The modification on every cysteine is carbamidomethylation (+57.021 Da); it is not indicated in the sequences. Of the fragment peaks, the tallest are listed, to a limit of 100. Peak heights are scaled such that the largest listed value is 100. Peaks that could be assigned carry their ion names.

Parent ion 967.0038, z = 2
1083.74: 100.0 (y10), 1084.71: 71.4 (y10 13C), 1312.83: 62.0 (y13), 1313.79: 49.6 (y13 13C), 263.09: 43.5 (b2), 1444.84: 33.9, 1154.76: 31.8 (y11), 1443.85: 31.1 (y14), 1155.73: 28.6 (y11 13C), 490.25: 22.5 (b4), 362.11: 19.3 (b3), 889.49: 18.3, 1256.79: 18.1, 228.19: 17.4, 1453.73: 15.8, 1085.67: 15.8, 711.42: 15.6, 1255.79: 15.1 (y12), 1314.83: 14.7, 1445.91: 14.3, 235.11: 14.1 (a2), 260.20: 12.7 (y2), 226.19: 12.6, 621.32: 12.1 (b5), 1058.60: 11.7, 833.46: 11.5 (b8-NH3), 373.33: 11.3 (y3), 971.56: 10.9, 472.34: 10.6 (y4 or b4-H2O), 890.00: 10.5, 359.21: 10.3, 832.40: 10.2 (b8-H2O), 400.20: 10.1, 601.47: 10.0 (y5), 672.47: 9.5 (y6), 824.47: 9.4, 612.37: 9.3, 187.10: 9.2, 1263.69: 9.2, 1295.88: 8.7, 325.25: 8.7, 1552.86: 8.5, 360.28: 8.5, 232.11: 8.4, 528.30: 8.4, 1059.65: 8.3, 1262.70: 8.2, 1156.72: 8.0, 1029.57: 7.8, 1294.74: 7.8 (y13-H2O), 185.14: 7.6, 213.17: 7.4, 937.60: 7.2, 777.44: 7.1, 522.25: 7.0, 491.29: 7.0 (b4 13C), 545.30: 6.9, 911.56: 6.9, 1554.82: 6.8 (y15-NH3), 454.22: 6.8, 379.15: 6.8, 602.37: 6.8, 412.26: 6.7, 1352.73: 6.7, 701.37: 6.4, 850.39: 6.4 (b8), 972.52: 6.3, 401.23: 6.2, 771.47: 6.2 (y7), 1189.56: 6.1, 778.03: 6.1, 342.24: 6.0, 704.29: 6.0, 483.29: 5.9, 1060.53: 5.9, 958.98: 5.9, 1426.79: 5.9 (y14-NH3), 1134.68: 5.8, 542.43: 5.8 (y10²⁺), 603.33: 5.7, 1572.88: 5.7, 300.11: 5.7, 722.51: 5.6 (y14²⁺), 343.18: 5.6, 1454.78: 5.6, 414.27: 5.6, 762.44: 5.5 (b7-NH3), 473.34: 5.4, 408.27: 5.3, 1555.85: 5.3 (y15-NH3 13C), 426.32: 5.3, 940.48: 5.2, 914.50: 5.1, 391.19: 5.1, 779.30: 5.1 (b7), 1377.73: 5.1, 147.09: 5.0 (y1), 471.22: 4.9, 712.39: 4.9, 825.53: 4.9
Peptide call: MMVQMGTAPSQVAEVIIK
P(correct): 0.99
Modifications: none
Chemical formula: C83H145N21O25S3
Calculated mass: 1931.9883 Da
Intensity explained: 53%
Backbone bonds with an ion: 13 of 17
Neutral mass: 1931.993 Da
Residues whose order the peaks leave open: P9-Q11, E14-V15

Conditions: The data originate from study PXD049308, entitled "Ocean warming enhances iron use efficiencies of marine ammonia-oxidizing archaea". The biological source of the sample is Nitrosopumilus maritimus SCM1. Sample details: strain: SCM1; material: whole cells; medium: trace metal clean medium with 1 mM ammonia. Enzymatic digestion was performed using trypsin. Run on Orbitrap Fusion. Low-resolution MS/MS; allow 0.5 m/z on fragment masses.